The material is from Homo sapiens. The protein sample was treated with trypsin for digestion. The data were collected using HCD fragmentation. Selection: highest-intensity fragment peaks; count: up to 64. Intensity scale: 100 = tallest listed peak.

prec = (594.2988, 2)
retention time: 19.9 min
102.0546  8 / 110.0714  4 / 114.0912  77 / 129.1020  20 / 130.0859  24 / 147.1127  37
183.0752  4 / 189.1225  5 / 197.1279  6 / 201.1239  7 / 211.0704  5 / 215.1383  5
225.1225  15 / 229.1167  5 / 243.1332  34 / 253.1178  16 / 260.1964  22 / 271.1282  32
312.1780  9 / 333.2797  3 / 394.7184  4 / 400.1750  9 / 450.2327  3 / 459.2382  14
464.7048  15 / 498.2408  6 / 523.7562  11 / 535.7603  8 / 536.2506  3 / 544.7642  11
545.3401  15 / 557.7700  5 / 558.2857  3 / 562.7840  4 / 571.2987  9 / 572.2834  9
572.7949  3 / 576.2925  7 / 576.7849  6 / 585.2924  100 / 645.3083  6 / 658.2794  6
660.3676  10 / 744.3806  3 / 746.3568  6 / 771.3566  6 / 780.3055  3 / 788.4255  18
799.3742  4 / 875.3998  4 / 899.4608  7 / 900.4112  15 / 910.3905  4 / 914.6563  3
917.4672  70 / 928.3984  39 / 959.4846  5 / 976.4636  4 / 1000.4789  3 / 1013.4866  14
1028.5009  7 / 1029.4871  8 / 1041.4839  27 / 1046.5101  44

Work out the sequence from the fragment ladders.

The precursor at m/z 594.2988 with charge 2+ has a neutral mass of 1186.583 Da.

Beginning at water plus a proton (19.018), read the y ions from the C-terminus:
y1 147.1127: +128.0949 = K
y2 260.1964: +113.0837 = L/I
y4 545.3401: +285.1437 = a gap, perhaps E + R, or V + W
y5 660.3676: +115.0275 = D
y6 788.4255: +128.0579 = Q
y7 917.4672: +129.0417 = E
y8 1046.5101: +129.0429 = E
The gap from the last y ion to the whole peptide (MH+) is 141.08, which corresponds to V with the terminal +42.01

b series, reading in from the N-terminus, initial value a proton (1.007):
b ion 271.1282: +270.1209 = residues not identified by this step
b ion 400.1750: +129.0468 = E
b ion 928.3984: +528.2234 = residues not identified by this step
b ion 1041.4839: +113.0855 = L/I
Delta mass, final b ion to full peptide (MH+ minus water): 128.10 = K

Sequence with mass gaps: [Acetyl]-VEEQD<285.1437>LK. L stands for leucine or isoleucine, which have the same mass.

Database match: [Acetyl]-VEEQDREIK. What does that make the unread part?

285.1437 = RE (calculated 285.144)
The peptide's calculated mass is 1186.583 Da.

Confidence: 0.99
Peak assignments: y1 +K at 147.11, y2 +I at 260.20, y4 +RE at 545.34, y5 +D at 660.37, y6 +Q at 788.43, y6 2+ at 394.72, y7 +E at 917.47, y7 2+ at 459.24, y8 +E at 1046.51, y8 2+ at 523.76, b2 +[Acetyl]-VE at 271.13, b3 +E at 400.18, b7 at 928.40, b7 2+ at 464.70, b8 +I at 1041.48, y1-H2O at 129.10, y1-NH3 at 130.09, y7-H2O at 899.46, y7-H2O 2+ at 450.23, y8-H2O at 1028.50, y8-NH3 at 1029.49, b2-H2O at 253.12, b7-H2O at 910.39, a1 at 114.09, a2 at 243.13, a7 at 900.41, a8 at 1013.49, precursor-H2O 2+ at 585.29, imm(E) at 102.05